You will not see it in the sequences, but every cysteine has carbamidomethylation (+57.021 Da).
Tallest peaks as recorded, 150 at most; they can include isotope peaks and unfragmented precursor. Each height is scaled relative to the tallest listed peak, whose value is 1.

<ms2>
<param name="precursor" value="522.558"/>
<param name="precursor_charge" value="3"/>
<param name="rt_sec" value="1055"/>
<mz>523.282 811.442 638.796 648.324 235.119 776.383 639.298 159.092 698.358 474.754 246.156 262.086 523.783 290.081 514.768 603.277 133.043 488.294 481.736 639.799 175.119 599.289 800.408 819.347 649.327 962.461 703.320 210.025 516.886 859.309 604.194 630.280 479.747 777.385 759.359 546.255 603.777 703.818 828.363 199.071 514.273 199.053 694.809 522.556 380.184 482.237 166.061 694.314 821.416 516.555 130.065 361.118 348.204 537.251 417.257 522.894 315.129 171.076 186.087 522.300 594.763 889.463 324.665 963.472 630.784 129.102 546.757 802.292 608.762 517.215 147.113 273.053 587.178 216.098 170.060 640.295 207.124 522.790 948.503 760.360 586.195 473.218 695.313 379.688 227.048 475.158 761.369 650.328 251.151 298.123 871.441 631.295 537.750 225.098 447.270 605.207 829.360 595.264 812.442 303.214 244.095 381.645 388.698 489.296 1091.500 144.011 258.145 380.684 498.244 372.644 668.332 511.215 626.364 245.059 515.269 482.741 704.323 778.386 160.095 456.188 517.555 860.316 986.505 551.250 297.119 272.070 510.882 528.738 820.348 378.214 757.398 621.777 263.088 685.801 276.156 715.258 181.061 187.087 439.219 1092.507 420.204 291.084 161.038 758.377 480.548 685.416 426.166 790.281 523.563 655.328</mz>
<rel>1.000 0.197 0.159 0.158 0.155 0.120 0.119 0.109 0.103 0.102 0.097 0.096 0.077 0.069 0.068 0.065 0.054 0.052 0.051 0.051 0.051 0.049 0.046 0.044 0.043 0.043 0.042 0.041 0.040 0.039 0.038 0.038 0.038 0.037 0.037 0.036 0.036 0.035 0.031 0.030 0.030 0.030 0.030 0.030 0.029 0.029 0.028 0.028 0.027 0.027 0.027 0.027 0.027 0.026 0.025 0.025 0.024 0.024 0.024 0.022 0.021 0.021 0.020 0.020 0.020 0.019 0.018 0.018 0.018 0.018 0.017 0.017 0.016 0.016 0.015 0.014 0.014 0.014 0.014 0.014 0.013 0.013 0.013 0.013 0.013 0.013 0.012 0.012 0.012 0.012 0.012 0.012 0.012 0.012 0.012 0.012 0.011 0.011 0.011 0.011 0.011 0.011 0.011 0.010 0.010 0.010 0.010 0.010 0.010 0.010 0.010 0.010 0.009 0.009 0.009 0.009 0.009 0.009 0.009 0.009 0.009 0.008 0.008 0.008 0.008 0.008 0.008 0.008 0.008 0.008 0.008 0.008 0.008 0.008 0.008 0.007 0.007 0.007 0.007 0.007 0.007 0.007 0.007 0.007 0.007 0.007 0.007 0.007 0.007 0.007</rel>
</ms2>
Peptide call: CEANEWQCANKR
Reliability: 0.99
Elemental formula: C62H96N22O22S2
Bonds covered: 11 of 11
Species: Mus musculus
Explained peaks: 133.04 = a_1 | 159.09 = W immonium | 160.10 = W immonium isotope | 175.12 = y_1 | 186.09 = internal AN | 216.10 = internal NE-CO | 244.10 = internal NE | 262.09 = a_2 | 263.09 = a_2 isotope | 272.07 = b_2-H2O | 290.08 = b_2 | 291.08 = b_2 isotope | 297.12 = internal EAN-H2O | 303.21 = y_2 | 315.13 = internal EAN | 324.67 = y_5++ | 361.12 = b_3 | 380.18 = y_6-NH3++ | 380.68 = y_6-NH3++ isotope | 388.70 = y_6++ | 417.26 = y_3 | 473.22 = y_7-NH3++ | 475.16 = b_4 | 481.74 = y_7++ | 482.24 = y_7++ isotope | 482.74 = y_7++ 2nd isotope | 488.29 = y_4 | 489.30 = y_4 isotope | 516.56 = precursor-H2O+++ | 516.89 = precursor-NH3+++ | 522.56 = precursor+++ | 522.89 = precursor+++ isotope | 537.25 = y_8-H2O++ | 537.75 = y_8-H2O++ isotope | 546.26 = y_8++ | 546.76 = y_8++ isotope | 586.20 = b_5-H2O | 587.18 = b_5-NH3 | 594.76 = y_9-NH3++ | 595.26 = y_9-NH3++ isotope | 603.28 = y_9++ | 603.78 = y_9++ isotope | 630.28 = y_10-NH3++ | 630.78 = y_10-NH3++ isotope | 631.30 = y_5-NH3 | 638.80 = y_10++ | 639.30 = y_10++ isotope | 639.80 = y_10++ 2nd isotope | 640.30 = y_10++ 3rd isotope | 648.32 = y_5 | 649.33 = y_5 isotope | 650.33 = y_5 2nd isotope | 694.31 = y_11-H2O++ | 694.81 = y_11-NH3++ | 695.31 = y_11-NH3++ isotope | 703.32 = y_11++ | 703.82 = y_11++ isotope | 704.32 = y_11++ 2nd isotope | 759.36 = y_6-NH3 | 760.36 = y_6-NH3 isotope | 761.37 = y_6-NH3 2nd isotope | 776.38 = y_6 | 777.39 = y_6 isotope | 778.39 = y_6 2nd isotope | 790.28 = b_6 | 962.46 = y_7 | 963.47 = y_7 isotope | 1091.50 = y_8 | 1092.51 = y_8 isotope

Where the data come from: The material is from Mus musculus. The peptides result from digestion with trypsin. Spectra were acquired by HCD fragmentation; the instrument was Orbitrap Fusion Lumos.